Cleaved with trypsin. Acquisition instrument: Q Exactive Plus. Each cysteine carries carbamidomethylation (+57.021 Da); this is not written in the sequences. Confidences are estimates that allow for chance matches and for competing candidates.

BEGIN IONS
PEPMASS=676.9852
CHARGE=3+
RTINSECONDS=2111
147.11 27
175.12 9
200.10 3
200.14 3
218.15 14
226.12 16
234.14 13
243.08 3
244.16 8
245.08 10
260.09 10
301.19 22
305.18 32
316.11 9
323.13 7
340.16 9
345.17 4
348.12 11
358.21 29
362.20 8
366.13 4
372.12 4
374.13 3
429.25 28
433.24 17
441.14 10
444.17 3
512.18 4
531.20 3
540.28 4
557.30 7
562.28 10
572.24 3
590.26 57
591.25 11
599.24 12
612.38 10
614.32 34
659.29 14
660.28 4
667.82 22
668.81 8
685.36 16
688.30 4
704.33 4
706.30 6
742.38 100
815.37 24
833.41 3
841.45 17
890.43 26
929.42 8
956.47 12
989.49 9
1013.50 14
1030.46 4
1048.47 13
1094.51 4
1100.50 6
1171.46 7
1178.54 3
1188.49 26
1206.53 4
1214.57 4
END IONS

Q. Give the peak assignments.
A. {"y1": 147.11, "y3": 301.19, "y4": 358.21, "y5": 429.25, "y6": 557.30, "y7": 614.32, "y8": 685.36, "y9": 742.38, "y10": 841.45, "y11": 956.47, "y12": 1013.50, "y14": 1214.57, "b6": 590.26, "b8": 815.37, "b9": 929.42, "b12": 1188.49, "y6-NH3": 540.28, "b6-H2O": 572.24, "b12-NH3": 1171.46, "int QA": 200.10, "int PQ": 226.12, "int SGD": 260.09, "int PQN": 340.16, "int NSGD": 374.13, "int PQNSGD": 599.24}

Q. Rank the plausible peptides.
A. {"KTMGGDPQNSGDVGAGQAGPGK": "99%"}

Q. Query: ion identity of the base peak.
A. You are looking at y9 at m/z 742.38, which corresponds to the last 9 residues (GAGQAGPGK), charge 1+.

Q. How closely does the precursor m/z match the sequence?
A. The calculated m/z equals 676.9850; accordingly, the error equals +0.3 ppm.

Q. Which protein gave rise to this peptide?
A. Capping protein inhibiting regulator of actin like (Cracdl, E9Q3M9), residues 845 to 866.